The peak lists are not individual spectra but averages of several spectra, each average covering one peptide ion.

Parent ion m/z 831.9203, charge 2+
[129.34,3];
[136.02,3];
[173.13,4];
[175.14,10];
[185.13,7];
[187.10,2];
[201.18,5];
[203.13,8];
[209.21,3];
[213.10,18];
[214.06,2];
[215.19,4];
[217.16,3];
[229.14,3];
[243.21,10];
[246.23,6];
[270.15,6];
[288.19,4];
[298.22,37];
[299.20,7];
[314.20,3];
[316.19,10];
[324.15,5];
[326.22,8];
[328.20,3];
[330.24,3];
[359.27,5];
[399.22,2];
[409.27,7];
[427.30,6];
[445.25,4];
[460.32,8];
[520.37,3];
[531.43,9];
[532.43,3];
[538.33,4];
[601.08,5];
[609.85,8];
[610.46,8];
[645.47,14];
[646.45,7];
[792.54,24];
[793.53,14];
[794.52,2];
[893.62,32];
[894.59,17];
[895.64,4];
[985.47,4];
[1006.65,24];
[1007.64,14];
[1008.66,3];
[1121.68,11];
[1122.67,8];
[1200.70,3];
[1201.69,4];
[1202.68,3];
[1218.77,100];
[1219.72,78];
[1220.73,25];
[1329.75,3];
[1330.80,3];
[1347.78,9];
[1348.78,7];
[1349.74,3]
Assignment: DSIEPDLTFNATIAR (0.99)
Modified residues: none | Calculated monoisotopic mass: 1661.8261 Da | Matched intensity: 76%
Marked peaks: a2+ or y1+ = 175.14, b2-H2O+ = 185.13, b2+ = 203.13, y2-NH3+ = 229.14, y2+ = 246.23, a3+ = 288.19, b3-H2O+ = 298.22, b3+ = 316.19, y3+ = 359.27, b4-H2O+ = 427.30, b4+ = 445.25, y4+ = 460.32, y5+ = 531.43, y5+ 13C = 532.43, y11++ = 609.85, y6+ = 645.47, y6+ 13C = 646.45, y7+ = 792.54, y7+ 13C = 793.53, y8+ = 893.62, y8+ 13C = 894.59, y9+ = 1006.65, y9+ 13C = 1007.64, y10+ = 1121.68, y10+ 13C = 1122.67, y11-H2O+ = 1200.70, y11-NH3+ = 1201.69, y11-NH3+ 13C = 1202.68, y11+ = 1218.77, y11+ 13C = 1219.72, y12-H2O+ = 1329.75, y12-NH3+ = 1330.80, y12+ = 1347.78, y12+ 13C = 1348.78

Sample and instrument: Sample: Zea mays. Tandem mass spectra were obtained by HCD. MS2 resolution: low (0.5 m/z tolerance).